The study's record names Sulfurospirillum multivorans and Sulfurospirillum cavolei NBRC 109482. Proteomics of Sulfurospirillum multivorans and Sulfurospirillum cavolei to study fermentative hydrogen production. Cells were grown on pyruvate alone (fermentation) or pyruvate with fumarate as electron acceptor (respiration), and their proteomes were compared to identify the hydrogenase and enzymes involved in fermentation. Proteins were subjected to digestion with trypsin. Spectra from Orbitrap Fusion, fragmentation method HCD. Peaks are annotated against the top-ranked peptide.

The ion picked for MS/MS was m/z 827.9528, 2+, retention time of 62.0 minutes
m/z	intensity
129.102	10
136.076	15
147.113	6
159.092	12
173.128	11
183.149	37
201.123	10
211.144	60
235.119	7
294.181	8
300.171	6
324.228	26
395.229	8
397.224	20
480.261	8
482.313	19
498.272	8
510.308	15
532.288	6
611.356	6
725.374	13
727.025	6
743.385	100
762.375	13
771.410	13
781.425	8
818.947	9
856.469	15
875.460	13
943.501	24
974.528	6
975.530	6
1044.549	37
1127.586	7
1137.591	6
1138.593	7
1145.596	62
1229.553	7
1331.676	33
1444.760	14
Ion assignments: 147.113 is y1 | 294.181 is y2 | 395.229 is y3 | 532.288 is y4 | 743.385 is y7 | 856.469 is y8 | 943.501 is y9 | 1044.549 is y10 | 1145.596 is y11 | 1331.676 is y12 | 1444.760 is y13 | 771.410 is y14^2+ | 211.144 is b2 | 324.228 is b3 | 510.308 is b4 | 611.356 is b5 | 129.102 is y1-H2O | 725.374 is y7-H2O | 1127.586 is y11-H2O | 781.425 is b7-H2O | 183.149 is a2 | 482.313 is a4 | 818.947 is precursor-H2O^2+ | 173.128 is int(SL-CO) | 201.123 is int(SL) | 300.171 is int(LW) | 397.224 is int(PLW) | 498.272 is int(PLWT) | 159.092 is immonium W
Peptide call: LPLWTTSLPGGHTFK
Conf.: near certain
Modified residues: none | Cleavages seen: 12 of 14 | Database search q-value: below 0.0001 | Protein: D-lactate dehydrogenase (cytochrome) (SMUL_0787, A0AA86DYV9) | Stretches of unproven order: P9-G11